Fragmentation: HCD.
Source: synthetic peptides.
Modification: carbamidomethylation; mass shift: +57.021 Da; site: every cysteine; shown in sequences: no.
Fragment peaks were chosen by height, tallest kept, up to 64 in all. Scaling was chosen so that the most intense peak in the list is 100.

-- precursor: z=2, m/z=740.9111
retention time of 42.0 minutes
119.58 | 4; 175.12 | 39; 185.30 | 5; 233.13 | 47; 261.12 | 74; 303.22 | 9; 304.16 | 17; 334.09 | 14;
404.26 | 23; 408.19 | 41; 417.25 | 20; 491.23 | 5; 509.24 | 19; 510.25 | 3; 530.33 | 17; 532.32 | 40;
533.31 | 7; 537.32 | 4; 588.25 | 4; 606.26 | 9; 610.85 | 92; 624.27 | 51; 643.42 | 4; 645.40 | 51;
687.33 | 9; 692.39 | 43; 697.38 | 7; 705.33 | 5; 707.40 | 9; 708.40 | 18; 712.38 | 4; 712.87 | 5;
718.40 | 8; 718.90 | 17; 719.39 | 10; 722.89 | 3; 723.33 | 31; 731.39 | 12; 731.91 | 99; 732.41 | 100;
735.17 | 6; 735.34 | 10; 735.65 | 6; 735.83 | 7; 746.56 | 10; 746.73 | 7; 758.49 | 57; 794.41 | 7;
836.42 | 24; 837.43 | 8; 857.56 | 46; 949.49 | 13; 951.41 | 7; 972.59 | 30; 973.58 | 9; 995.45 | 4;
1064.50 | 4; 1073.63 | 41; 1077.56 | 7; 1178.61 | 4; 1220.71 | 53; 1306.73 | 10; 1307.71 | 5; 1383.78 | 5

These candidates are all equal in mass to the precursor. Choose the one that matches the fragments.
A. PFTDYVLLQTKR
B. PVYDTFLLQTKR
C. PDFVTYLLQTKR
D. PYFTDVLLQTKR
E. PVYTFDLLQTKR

It's D: PYFTDVLLQTKR. Ion matches (b and y): 16 for A, 14 for B, 14 for C, 23 for D and 14 for E.

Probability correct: 99%
Fragment assignments:
- parent-NH3²⁺, 732.41
- parent-H2O²⁺, 731.91
- y10²⁺, 610.85
- b2, 261.12
- y6, 758.49
- y10, 1220.71
- y5, 645.40
- b5, 624.27
- a2, 233.13
- y7, 857.56
- y11²⁺, 692.39
- b3, 408.19
- y9, 1073.63
- y4, 532.32
- y1, 175.12
- b6, 723.33
- y8, 972.59
- b7, 836.42
- y3, 404.26
- b4, 509.24
- b8, 949.49
- y2, 303.22
- b5-H2O, 606.26
- b9, 1077.56
- b4-H2O, 491.23
- y11, 1383.78
- b6-H2O, 705.33
- y9²⁺, 537.32
- b10, 1178.61